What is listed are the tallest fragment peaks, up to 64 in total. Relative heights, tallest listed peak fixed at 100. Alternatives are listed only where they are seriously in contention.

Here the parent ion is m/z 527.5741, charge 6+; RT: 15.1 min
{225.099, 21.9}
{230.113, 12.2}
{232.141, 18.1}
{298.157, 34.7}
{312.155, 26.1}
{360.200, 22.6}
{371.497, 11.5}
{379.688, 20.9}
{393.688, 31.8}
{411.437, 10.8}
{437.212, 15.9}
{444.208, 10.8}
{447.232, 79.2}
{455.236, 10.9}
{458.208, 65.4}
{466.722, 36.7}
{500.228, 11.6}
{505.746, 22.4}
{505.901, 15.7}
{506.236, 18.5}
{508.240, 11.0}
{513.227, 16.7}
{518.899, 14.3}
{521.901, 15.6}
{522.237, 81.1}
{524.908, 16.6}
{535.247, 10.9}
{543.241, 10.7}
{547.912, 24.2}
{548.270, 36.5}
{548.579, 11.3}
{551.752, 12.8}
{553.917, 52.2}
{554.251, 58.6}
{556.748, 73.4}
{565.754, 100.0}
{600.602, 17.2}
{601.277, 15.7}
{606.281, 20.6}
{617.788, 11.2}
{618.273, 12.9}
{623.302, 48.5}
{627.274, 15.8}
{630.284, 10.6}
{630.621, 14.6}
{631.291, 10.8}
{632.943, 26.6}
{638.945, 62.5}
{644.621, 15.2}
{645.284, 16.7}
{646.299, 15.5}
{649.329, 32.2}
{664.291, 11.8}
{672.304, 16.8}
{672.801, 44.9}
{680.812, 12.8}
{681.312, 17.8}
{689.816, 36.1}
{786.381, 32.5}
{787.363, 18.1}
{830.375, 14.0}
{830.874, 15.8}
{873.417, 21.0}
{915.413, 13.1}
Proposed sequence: GRQGSHYEQSVDR(+0.98)SGHSGSHHSHTTSQGR
Est. probability: 80%
Other candidates: GRQGSHYEQSVDRSGHSGSHHSHTTSQGR with an M+1 precursor - 5%
The 1 Da shift has two readings: isotope or deamidation.
Observed mass: 3159.401 Da
Peak identities for the first candidate: 225.099 -> internal SH, 232.141 -> y2, 312.155 -> b6++, 360.200 -> y3, 393.688 -> b7++, 437.212 -> y8++, 444.208 -> internal EQSV, 447.232 -> y4, 458.208 -> b8++, 505.746 -> y9++, 505.901 -> y14+++, 506.236 -> y14+++ M+1, 513.227 -> b9-H2O++, 522.237 -> b9++, 524.908 -> y15+++, 553.917 -> y16+++, 554.251 -> y16+++ M+1, 556.748 -> b10-H2O++, 565.754 -> b10++, 606.281 -> y17+++, 617.788 -> y11++, 623.302 -> b6, 644.621 -> y18+++, 646.299 -> y12++, 649.329 -> y6, 664.291 -> b12-NH3++, 672.801 -> b12++, 680.812 -> y13-H2O++, 681.312 -> y13-H2O++ M+1, 689.816 -> y13++, 786.381 -> y7, 830.375 -> y16++, 830.874 -> y16++ M+1, 873.417 -> y8, 915.413 -> b8

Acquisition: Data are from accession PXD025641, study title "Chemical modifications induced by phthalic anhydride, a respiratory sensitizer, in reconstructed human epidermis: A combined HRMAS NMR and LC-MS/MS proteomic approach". The specimen is from Homo sapiens. Experimental condition: material: reconstructed human epidermis. The sample was digested using trypsin. Measurements were performed with Q Exactive HF as the instrument.